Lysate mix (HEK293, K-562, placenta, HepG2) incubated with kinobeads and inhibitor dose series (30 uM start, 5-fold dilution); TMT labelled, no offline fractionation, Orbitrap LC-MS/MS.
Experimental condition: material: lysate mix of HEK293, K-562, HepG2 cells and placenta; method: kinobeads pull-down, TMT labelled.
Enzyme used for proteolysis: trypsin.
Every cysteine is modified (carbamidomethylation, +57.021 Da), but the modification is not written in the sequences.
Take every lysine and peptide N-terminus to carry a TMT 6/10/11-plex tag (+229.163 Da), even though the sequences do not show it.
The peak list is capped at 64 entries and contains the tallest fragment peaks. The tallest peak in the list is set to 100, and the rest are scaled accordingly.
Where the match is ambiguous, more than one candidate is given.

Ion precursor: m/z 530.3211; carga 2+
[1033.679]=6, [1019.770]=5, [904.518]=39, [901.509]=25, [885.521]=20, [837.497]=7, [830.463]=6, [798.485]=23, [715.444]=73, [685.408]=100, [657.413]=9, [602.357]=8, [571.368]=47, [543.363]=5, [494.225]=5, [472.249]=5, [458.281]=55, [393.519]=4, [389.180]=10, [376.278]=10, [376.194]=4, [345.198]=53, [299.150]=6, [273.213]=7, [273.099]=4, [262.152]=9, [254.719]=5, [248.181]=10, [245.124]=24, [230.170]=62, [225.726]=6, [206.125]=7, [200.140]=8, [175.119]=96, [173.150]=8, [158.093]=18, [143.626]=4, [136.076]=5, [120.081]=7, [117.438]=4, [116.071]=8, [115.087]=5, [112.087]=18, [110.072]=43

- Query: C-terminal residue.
  Arginine, R.

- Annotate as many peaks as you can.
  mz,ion
175.12,y1
262.15,y2
602.36,y5
715.44,y6
345.20,b1
458.28,b2
571.37,b3
685.41,b4
798.49,b5
885.52,b6
158.09,y1-NH3
245.12,y2-NH3
472.25,y4-NH3
543.36,a3
657.41,a4
112.09,immonium R-NH3
230.17,tag ion

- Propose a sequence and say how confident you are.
  DLLNLSR [probable, 95%]

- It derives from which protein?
  Proline-serine-threonine phosphatase-interacting protein 2 (PSTPIP2, Q9H939), residues 55 to 61.

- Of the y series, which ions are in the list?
  y1, y2, y5 and y6.